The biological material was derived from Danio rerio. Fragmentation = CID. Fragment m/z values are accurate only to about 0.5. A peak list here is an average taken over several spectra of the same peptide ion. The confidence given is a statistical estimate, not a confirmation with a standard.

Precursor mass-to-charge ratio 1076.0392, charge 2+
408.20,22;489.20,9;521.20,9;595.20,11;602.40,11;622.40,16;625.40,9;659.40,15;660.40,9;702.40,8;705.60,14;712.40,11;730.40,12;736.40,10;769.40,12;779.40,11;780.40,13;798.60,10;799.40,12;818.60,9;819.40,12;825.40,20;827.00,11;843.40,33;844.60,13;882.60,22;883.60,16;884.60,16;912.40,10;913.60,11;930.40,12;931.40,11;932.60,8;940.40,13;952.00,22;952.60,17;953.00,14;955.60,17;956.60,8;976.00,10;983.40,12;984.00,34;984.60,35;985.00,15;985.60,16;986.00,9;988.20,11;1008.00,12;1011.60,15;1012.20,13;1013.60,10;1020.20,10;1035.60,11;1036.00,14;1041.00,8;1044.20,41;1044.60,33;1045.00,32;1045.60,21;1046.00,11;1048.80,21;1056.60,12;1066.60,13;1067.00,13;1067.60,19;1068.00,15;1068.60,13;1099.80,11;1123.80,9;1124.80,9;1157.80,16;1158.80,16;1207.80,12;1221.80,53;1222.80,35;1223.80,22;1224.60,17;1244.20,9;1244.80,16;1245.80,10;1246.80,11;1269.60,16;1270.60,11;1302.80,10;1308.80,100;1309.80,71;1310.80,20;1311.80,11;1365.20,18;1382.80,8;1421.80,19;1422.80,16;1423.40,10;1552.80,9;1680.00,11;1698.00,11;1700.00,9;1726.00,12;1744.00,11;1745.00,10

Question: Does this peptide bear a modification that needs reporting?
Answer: Yes. What should be reported: oxidation on M6 and oxidation on M14.

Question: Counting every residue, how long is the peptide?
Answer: A total of 19 residues.

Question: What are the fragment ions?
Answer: y3 +FNK (408.20); y4 +I (521.20); y5 +T (622.40); y6 +M[+15.9949] (769.40); y7 +L (882.60); y8 +E (1011.60); y10 +PL (1221.80); y11 +S (1308.80); y12 +I (1421.80); y14 +M[+15.9949]E (1698.00); y16^2 +PD (955.60); y17^2 +G (984.00); b7 (730.40); b8 +I (843.40); b9 +S (930.40); b12 +PLE (1269.60); b13 +L (1382.80); b16 +M[+15.9949]TI (1744.00); b7-H2O (712.40); b8-H2O (825.40); b9-H2O (912.40); b16-H2O (1726.00); p-H2O^2 (1067.00); b8 isotope (844.60); y7 isotope (883.60); y10 isotope (1222.80); b12 isotope (1270.60); y11 isotope (1309.80); y12 isotope (1422.80); b16 isotope (1745.00)

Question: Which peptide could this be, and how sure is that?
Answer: LAGPDM[+15.9949]EISPLELM[+15.9949]TIFNK
Chance of being right: 99%

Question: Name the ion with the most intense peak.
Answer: Identity of m/z 1308.80: y11 - the last 11 residues (SPLELMTIFNK), charge 1+.

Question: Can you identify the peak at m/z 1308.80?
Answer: Assignment for m/z 1308.80: y11, i.e. the last 11 residues (SPLELMTIFNK), charge 1+.

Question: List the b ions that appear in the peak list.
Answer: b7, b8, b9, b12, b13 and b16.